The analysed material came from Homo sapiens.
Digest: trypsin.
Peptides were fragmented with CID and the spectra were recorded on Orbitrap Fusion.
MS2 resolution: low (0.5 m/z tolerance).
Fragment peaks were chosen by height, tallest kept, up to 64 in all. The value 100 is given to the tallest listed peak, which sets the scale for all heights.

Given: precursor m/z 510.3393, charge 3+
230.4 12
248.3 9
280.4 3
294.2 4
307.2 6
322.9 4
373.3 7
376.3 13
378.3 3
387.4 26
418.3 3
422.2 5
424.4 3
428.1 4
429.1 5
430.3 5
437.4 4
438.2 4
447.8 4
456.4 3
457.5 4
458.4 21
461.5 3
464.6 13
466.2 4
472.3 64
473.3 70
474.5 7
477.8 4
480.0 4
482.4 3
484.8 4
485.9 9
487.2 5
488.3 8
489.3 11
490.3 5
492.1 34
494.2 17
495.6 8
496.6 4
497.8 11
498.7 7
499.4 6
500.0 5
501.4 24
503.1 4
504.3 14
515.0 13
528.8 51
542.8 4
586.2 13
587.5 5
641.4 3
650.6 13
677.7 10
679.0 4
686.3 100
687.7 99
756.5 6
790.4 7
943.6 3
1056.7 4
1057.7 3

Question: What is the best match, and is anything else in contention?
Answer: (+229.16)-K(+229.16)GEK(+42.01)LPK(+229.16), 0.99

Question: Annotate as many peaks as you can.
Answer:
* 473.3 = y(2)
* 472.3 = b(4)^2 or y(6)^2
* 528.8 = b(5)^2
* 387.4 = b(3)^2
* 504.3 = p-18^3
* 586.2 = y(3)
* 376.3 = y(1)
* 587.5 = b(1)
* 1056.7 = b(5)
* 943.6 = b(4)
* 1057.7 = b(5) iso1